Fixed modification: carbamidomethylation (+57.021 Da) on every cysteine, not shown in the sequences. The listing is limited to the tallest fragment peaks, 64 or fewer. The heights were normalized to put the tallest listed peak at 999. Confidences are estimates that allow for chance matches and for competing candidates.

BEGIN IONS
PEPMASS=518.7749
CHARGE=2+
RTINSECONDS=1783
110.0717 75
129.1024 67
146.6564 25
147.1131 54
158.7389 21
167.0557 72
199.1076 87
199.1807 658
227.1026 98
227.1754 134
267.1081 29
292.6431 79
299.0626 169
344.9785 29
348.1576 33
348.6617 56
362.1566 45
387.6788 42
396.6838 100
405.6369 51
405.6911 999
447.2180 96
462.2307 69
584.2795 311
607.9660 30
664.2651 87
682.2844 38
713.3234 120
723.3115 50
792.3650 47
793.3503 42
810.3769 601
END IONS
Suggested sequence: LLPEHGNEK [99%]
Precursor mass error: +0.3 ppm
Share of listed intensity explained: 86%
Backbone bonds with an ion: 6 of 8
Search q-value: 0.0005
Peaks accounted for:
110.0717 → H immonium
129.1024 → y1-H2O
147.1131 → y1
199.1076 → internal PE-CO
199.1807 → a2
227.1026 → internal PE
227.1754 → b2
267.1081 → internal EH
292.6431 → y5 2+
348.1576 → y6-H2O 2+
396.6838 → y7-H2O 2+
405.6911 → y7 2+
447.2180 → y4
462.2307 → y8 2+
584.2795 → y5
664.2651 → internal PEHGNE
713.3234 → y6
792.3650 → y7-H2O
793.3503 → y7-NH3
810.3769 → y7

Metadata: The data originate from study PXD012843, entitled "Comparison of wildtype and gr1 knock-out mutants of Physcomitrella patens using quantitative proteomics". This one is from Physcomitrium patens. Sample conditions: material: protonema; treatment: high light; time: 1 h; mixed genotypes: wild type background (plastid roGFP2 sensor line) and gr1 knockout. Digestion protease: trypsin. These are HCD spectra acquired on Q Exactive.